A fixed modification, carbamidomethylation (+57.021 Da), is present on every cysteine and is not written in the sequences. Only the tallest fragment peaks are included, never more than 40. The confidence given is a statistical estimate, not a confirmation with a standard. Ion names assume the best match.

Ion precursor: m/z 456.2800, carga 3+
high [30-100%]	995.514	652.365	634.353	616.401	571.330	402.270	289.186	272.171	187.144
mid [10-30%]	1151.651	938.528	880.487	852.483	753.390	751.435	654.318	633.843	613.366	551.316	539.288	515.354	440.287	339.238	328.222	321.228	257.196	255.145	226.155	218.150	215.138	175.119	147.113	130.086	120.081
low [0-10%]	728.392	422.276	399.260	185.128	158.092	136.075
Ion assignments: y1-NH3 130.086, y1 147.113, int(LA) 185.128, int(TI-CO) 187.144, int(TI) 215.138, y2 218.150, b2 226.155, y3 289.186, b3-H2O 321.228, int(TIL) 328.222, b3 339.238, int(TILA) 399.260, y4 402.270, y5 515.354, b5 551.316, y6 616.401, b6-H2O 634.353, b6 652.365, b7 751.435, b8 852.483
Possible peptides:
1. KPLPDTVTILAAK (99%)
Monoisotopic mass: 1365.8232 Da | Mass error: -3.6 ppm | Cleavages seen: 10 of 12 | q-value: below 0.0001 | Measured neutral mass: 1365.818 Da | Order not shown by the fragments: K1-P2, P4-D5

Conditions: Sampled organism(s): Schistosoma mansoni. Conditions of this sample: material: esophageal fragment of adult worm; time: adult, 45 days after mouse infection. Digestion of the proteins employed trypsin. Instrument used: Q Exactive HF.